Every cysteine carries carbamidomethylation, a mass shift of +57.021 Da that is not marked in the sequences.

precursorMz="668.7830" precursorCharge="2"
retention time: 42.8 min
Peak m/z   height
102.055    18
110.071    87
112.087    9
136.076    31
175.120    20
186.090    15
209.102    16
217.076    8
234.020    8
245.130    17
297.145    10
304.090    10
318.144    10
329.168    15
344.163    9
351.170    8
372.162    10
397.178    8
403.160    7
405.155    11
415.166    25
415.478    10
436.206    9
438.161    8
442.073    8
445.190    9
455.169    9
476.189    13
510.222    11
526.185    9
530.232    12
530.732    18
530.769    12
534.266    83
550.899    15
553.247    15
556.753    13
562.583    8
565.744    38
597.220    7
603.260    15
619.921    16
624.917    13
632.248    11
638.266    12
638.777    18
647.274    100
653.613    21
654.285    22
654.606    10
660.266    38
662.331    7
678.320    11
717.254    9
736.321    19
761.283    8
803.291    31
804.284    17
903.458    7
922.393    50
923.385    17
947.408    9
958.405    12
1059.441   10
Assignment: (+43.01)-YAHGESDPFDR
Est. probability: 0.85
PTMs: carbamylation on the N-terminus | Molecular formula: C57H77N17O21 | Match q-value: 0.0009 | Protein's organism: Haloferax mediterranei | Measured neutral mass: 1335.551 Da | Residues whose order the peaks leave open: G4-E5, S6-D7, P8-D10
Ions assigned: 110.071 [imm H] | 534.266 [y4] | 922.393 [y8] | 565.744 [y10^2] | 660.266 [precursor-17^2] | 136.076 [imm Y] | 803.291 [b7] | 415.166 [b3] | 175.120 [y1] | 736.321 [y6] | 102.055 [imm E] | 530.232 [y9^2] | 1059.441 [y9] | 112.087 [imm R-17]

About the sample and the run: Sampled organism(s): Haloferax mediterranei ATCC 33500. Membrane pellet solubilised with Triton X-100, enriched by DEAE-Sepharose then Q-Sepharose; TCA precipitation, reduction, alkylation, trypsin in-solution digestion, C18 desalting; Agilent 1290 LC with AdvanceBio peptide mapping column, 6550 QTOF, positive ESI, Auto MS/MS top 20. Experimental condition: strain: R-4 (ATCC 33500); material: membrane fraction (detergent micelles); genotype: wild type; treatment: anaerobic with 50 mM nitrate (denitrifying); time: 6 days anaerobic incubation; medium: 20% salt water with 0.5% yeast extract; extract: Triton X-100 solubilised membrane proteins; method: reversed-phase peptide LC, positive ESI QTOF, Auto MS/MS. Protease: trypsin. Fragmented by CID.